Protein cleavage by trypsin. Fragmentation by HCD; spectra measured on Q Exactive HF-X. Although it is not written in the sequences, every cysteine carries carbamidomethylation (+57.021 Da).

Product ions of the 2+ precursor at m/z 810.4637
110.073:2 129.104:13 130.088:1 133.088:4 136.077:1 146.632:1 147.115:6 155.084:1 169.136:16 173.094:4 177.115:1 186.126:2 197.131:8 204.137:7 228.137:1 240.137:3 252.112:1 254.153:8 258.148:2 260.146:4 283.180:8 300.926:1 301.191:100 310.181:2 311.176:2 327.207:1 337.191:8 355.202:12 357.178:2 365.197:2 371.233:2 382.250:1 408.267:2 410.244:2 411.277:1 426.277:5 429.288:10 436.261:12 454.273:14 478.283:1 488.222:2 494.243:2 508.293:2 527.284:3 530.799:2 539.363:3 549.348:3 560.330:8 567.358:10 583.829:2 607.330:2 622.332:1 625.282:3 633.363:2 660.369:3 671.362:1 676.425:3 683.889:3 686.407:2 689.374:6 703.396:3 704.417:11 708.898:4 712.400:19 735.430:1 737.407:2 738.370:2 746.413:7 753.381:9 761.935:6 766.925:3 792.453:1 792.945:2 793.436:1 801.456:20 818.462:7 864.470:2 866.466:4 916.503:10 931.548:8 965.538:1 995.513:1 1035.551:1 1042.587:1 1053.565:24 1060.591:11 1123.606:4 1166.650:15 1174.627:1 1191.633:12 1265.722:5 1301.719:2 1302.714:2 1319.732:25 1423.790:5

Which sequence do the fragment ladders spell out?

Precursor neutral mass is 1618.913 Da (m/z 810.4637, charge state 2+).

Take water plus a proton (19.018) as the start and read the y series from the C-terminus:
y1 147.115: +128.097 = K
y2 204.137: +57.022 = G
y3 301.191: +97.054 = P
y4 429.288: +128.097 = K
y5 560.330: +131.042 = M
y6 689.374: +129.044 = E
y8 916.503: +227.129 = a gap (could be A + R, or L/I + N, or Q + V, in either order)
y9 1053.565: +137.062 = H
y10 1166.650: +113.085 = L/I
y11 1265.722: +99.072 = V
y13 1423.790: +158.068 = a gap (could be A + S, or G + T, in either order)
Subtracting the last y ion from MH+: 196.13 = a gap (could be P + V, in either order)

From the N-terminus, the b series, with one proton (1.007) as its origin:
b2 197.131: +196.124 = a gap (could be P + V, in either order)
b3 254.153: +57.022 = G
b4 355.202: +101.049 = T
b5 454.273: +99.071 = V
b6 567.358: +113.085 = L/I
b7 704.417: +137.059 = H
b8 818.462: +114.045 = N
b9 931.548: +113.086 = L/I
b10 1060.591: +129.043 = E
b11 1191.633: +131.042 = M
b12 1319.732: +128.099 = K
How far from the last b ion to MH+ minus water? 282.18 = a gap that this step does not resolve

The steps fix {196.124}GTVLHNLEMKPGK, where a mass stands for residues that they leave open. L = Leu or Ile.

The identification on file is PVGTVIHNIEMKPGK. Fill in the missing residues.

196.124 = PV (calculated 196.121)
Whole peptide: calculated 1618.886 Da, measured 1618.913.

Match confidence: 0.99
Peaks accounted for:
y1+: 147.12
y2+: 204.14
y3+: 301.19
y4+: 429.29
y5+: 560.33
y6+: 689.37
y8+: 916.50
y9+: 1053.57
y9++: 527.28
y10+: 1166.65
y10++: 583.83
y11+: 1265.72
y11++: 633.36
y12++: 683.89
y13+: 1423.79
y13++: 712.40
y14++: 761.94
b2+: 197.13
b3+: 254.15
b4+: 355.20
b5+: 454.27
b6+: 567.36
b7+: 704.42
b8+: 818.46
b9+: 931.55
b10+: 1060.59
b10++: 530.80
b11+: 1191.63
b12+: 1319.73
b12++: 660.37
b13++: 708.90
b14++: 737.41
y1-H2O+: 129.10
y1-NH3+: 130.09
y2-H2O+: 186.13
y3-H2O+: 283.18
y4-H2O+: 411.28
y6-H2O+: 671.36
y9-H2O+: 1035.55
y13-H2O++: 703.40
b4-H2O+: 337.19
b5-H2O+: 436.26
b6-H2O+: 549.35
b7-H2O+: 686.41
b10-H2O+: 1042.59
b12-H2O+: 1301.72
b12-NH3+: 1302.71
a2+: 169.14
a4+: 327.21
a5+: 426.28
a6+: 539.36
a7+: 676.43
precursor-H2O++: 801.46
int. PG: 155.08
int. NI: 228.14
int. VGT-H2O: 240.14
int. HN: 252.11
int. VGT: 258.15
int. MK: 260.15
int. IHN: 365.20
int. GTVI: 371.23
int. IHNI: 478.28
int. NIEM: 488.22
int. HNIE: 494.24
immonium H: 110.07